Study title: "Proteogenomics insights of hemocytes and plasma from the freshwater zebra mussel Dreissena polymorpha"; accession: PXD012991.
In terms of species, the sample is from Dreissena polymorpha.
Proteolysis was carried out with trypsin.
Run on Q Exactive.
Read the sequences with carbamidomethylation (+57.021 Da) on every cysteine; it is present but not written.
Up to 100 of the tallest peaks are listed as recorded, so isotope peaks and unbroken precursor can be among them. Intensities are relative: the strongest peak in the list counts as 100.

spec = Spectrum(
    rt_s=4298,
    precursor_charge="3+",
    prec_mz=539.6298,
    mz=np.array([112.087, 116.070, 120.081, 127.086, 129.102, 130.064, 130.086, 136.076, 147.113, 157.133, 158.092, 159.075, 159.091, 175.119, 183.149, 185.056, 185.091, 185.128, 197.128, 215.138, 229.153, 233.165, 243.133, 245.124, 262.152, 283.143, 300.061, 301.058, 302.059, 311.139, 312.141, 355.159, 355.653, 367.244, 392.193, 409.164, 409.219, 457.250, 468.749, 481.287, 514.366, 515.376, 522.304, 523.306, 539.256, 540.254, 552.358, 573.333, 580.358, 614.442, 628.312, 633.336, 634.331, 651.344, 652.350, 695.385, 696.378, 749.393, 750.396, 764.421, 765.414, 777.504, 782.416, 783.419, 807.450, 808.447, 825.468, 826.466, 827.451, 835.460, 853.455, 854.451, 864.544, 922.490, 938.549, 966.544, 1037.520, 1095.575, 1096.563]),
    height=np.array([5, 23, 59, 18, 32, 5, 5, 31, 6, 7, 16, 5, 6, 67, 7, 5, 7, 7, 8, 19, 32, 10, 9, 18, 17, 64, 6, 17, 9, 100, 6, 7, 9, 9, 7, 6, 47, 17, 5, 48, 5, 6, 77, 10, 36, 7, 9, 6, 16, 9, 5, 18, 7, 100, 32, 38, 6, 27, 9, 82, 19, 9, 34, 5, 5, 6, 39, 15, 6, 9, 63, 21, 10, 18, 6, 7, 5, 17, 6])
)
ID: RPINVDSALEIFSR, probability 0.99
Molecular formula: C71H117N21O22
Monoisotopic mass: 1615.8682 Da
Bond coverage: 11 of 13
Protein match: Pre-mRNA-processing factor 39 (DPMN_090023, A0A9D4KYX9)
Position in protein: 549-562
Precursor neutral mass: 1615.868 Da
Fragment ions: 175.119 y1 +R, 262.152 y2 +S, 409.219 y3 +F, 522.304 y4 +I, 651.344 y5 +E, 764.421 y6 +L, 835.460 y7 +A, 922.490 y8 +S, 1037.520 y9 +D, 367.244 b3 +RPI, 481.287 b4 +N, 580.358 b5 +V, 695.385 b6 +D, 782.416 b7 +S, 853.455 b8 +A, 966.544 b9 +L, 1095.575 b10 +E, 158.092 y1-NH3, 245.124 y2-NH3, 392.193 y3-NH3, 633.336 y5-H2O, 634.331 y5-NH3, 552.358 a5, 157.133 int(AL-CO), 159.075 int(SA), 185.128 int(AL), 215.138 int(LE-CO), 243.133 int(LE), 112.087 imm R-NH3, 120.081 imm F, 523.306 y4 13C, 652.350 y5 13C, 783.419 b7 13C, 854.451 b8 13C